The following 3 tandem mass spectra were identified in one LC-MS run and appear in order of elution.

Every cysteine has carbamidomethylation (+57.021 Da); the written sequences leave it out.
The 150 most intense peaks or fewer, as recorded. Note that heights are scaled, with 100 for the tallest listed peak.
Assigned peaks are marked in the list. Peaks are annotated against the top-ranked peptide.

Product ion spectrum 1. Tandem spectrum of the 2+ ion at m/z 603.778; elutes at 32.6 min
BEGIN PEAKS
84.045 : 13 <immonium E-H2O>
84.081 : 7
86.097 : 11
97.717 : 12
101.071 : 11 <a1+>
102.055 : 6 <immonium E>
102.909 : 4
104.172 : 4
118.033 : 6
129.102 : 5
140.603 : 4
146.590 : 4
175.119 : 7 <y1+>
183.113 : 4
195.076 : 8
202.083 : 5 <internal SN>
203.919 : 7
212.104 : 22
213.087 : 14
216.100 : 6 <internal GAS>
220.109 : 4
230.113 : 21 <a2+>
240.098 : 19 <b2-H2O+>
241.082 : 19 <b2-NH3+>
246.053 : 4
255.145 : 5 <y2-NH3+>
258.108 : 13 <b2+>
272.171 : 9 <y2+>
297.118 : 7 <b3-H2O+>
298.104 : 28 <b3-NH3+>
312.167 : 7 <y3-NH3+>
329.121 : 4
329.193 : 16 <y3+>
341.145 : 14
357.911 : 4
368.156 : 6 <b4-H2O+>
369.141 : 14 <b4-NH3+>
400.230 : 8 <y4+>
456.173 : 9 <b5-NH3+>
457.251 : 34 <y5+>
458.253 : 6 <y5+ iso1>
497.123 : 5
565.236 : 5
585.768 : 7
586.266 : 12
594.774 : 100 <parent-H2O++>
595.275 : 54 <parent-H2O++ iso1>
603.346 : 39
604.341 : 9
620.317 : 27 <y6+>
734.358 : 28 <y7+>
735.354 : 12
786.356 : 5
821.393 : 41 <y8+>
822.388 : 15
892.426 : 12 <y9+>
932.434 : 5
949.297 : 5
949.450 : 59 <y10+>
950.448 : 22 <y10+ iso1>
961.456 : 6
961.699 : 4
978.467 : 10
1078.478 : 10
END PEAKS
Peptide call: QEGASNYGAGPR (prob. 0.99)
Neutral mass: 1205.541 Da

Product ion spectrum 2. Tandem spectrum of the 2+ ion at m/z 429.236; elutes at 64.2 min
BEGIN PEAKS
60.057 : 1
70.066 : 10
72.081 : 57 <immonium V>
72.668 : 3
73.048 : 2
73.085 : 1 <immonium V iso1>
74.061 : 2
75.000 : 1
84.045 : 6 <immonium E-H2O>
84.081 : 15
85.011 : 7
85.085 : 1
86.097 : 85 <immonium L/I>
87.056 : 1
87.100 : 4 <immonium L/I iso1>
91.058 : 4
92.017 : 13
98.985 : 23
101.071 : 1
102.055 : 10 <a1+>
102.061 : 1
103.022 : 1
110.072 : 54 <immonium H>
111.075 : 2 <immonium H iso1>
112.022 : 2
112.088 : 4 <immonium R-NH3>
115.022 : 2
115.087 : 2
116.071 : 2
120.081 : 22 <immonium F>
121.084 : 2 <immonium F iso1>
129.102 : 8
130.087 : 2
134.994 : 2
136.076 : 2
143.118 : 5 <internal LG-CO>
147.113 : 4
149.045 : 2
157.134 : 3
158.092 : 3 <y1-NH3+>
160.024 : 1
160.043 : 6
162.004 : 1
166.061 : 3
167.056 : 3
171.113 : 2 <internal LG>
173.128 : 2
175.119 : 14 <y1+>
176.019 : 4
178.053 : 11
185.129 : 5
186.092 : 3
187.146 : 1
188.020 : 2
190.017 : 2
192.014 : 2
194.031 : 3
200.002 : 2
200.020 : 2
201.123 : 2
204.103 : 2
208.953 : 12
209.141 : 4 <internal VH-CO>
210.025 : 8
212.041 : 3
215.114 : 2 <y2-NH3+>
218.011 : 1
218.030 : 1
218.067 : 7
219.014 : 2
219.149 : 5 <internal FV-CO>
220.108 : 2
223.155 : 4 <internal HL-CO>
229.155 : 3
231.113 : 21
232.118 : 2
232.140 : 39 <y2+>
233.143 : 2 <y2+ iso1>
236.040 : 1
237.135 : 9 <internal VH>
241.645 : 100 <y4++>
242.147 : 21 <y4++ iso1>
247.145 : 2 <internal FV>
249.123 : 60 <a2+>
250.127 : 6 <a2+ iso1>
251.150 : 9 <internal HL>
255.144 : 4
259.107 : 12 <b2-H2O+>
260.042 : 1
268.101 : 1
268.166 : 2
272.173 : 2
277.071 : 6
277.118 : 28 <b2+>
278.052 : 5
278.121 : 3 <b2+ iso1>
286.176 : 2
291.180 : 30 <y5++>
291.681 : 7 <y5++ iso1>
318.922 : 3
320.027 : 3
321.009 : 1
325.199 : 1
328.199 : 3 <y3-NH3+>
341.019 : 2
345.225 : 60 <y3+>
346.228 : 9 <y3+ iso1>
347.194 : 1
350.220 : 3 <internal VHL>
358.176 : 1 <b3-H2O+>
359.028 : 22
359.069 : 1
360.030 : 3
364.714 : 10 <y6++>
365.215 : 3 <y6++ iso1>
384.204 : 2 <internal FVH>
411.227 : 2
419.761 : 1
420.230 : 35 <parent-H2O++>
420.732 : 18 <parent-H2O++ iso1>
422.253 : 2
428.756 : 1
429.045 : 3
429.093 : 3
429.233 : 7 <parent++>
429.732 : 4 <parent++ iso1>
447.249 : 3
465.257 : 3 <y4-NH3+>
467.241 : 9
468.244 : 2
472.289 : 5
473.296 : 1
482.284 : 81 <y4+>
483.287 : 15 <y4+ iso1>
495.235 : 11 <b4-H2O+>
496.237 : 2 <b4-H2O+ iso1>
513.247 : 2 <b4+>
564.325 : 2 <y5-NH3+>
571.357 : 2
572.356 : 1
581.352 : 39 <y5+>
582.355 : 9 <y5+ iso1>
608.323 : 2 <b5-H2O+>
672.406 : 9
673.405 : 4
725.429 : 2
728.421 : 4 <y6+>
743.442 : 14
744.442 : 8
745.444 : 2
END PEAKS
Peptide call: EFVHLGR (prob. 0.99)
Neutral mass: 856.457 Da

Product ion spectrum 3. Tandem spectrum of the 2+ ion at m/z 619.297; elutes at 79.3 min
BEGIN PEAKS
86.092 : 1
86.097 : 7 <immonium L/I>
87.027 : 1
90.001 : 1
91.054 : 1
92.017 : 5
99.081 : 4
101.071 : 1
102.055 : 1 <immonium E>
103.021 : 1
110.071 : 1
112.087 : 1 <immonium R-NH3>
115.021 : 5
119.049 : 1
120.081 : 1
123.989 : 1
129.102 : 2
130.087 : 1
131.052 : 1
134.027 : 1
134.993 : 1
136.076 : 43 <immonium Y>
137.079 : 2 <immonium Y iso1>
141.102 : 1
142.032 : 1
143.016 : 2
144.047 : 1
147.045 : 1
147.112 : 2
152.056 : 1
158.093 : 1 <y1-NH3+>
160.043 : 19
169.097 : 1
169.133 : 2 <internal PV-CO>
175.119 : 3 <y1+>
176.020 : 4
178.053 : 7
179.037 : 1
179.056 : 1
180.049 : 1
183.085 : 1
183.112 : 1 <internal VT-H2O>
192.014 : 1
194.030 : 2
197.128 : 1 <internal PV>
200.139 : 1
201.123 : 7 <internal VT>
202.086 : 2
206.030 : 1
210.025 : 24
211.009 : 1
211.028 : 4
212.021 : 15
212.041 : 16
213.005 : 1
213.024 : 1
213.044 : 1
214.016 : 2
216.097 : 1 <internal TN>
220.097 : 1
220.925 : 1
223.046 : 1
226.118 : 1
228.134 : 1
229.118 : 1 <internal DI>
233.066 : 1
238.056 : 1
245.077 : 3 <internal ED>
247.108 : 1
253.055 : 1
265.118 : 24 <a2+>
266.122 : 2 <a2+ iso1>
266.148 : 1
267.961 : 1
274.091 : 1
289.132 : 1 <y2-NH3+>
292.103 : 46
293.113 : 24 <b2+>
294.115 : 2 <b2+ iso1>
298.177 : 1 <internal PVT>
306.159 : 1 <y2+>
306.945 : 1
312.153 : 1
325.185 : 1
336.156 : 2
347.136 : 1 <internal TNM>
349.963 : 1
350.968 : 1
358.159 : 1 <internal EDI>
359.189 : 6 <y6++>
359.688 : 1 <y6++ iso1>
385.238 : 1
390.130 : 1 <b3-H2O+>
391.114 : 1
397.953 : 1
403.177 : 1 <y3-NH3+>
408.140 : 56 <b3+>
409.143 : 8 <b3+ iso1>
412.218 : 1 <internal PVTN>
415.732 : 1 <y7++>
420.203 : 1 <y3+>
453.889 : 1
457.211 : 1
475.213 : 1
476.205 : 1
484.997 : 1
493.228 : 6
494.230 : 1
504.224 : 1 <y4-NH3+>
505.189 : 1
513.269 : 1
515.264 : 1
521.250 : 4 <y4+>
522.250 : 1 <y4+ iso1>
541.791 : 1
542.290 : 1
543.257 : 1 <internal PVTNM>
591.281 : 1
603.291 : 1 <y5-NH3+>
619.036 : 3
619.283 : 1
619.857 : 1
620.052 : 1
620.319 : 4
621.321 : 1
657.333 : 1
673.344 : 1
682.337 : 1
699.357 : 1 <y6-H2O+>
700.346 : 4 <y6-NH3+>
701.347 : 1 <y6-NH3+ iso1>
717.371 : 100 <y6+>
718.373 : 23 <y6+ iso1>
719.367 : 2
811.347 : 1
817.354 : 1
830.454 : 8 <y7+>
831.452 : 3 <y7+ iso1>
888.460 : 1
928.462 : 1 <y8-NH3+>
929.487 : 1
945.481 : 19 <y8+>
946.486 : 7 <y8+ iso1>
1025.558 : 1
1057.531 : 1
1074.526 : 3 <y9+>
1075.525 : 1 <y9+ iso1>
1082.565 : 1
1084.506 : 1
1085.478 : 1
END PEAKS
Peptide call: YEDIPVTNMR (prob. 0.99)
Neutral mass: 1236.579 Da

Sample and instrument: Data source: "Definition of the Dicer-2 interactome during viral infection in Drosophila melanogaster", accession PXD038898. Material from Drosophila melanogaster was analysed. The study maps in vivo protein partners of Dicer-2 in adult fruit flies by anti-GFP immunoprecipitation and mass spectrometry. Dicer-2 null flies complemented with wild-type, helicase-mutant or RNase III-mutant GFP::Dicer-2 were compared with control lines (wild-type and GFP-expressing) after mock (TRIS) or Drosophila C virus injection, in triplicate. Whole flies lysed, anti-GFP immunoprecipitation (uMACS), methanol/ammonium acetate precipitation, reduction-alkylation, trypsin digestion; nanoLC C18 reversed-phase, Q Exactive Plus, positive mode DDA, HCD; spectral counting. Recorded for this sample: material: whole adult flies; extract: anti-GFP immunoprecipitate. The protein sample was treated with trypsin for digestion.